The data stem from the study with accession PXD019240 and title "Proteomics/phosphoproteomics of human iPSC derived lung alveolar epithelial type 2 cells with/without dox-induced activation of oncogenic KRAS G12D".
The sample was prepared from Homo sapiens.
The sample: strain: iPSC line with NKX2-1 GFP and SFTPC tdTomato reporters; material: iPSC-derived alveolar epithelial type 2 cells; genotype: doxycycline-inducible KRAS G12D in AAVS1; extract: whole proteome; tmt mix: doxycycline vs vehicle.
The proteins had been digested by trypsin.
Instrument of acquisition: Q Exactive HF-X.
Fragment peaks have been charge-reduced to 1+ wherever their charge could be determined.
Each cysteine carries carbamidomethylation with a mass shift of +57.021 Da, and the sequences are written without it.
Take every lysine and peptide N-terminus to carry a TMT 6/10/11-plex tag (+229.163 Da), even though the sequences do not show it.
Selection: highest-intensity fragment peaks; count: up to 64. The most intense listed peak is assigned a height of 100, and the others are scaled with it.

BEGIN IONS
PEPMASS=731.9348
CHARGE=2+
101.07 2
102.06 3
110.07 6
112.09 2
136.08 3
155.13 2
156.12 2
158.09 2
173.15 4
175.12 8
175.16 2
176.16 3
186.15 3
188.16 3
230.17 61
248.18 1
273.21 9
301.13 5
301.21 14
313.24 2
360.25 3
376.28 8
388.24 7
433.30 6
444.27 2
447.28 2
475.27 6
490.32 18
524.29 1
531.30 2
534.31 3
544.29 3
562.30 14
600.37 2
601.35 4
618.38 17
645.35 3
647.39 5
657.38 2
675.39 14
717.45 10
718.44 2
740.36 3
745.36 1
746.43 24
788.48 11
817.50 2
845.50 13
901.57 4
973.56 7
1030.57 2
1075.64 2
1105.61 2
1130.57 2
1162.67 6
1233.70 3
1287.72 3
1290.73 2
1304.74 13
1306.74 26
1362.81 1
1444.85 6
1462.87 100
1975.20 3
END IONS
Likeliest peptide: ASSSLAVQGGK (prob. 0.99)
Mods: only the fixed ones | Molecular formula: C57[13C]8H113N15[15N]2O20 | Monoisotopic mass: 1461.8557 Da | Precursor mass error: -0.4 ppm | Stretches of unproven order: none
Assigned peaks: imm(Q) (101.07) | tag ion (230.17) | a1 (273.21) | b1 (301.21) | a2 (360.25) | y1 (376.28) | b2 (388.24) | y2 (433.30) | a3 (447.28) | b3 (475.27) | y3 (490.32) | a4 (534.31) | b4-H2O (544.29) | b4 (562.30) | y4-H2O (600.37) | y4-NH3 (601.35) | y4 (618.38) | a5 (647.39) | b5-H2O (657.38) | b5 (675.39) | y5 (717.45) | b6 (746.43) | y6 (788.48) | a7 (817.50) | b7 (845.50) | y7 (901.57) | b8 (973.56) | b9 (1030.57) | y9 (1075.64) | y10 (1162.67) | parent (1462.87)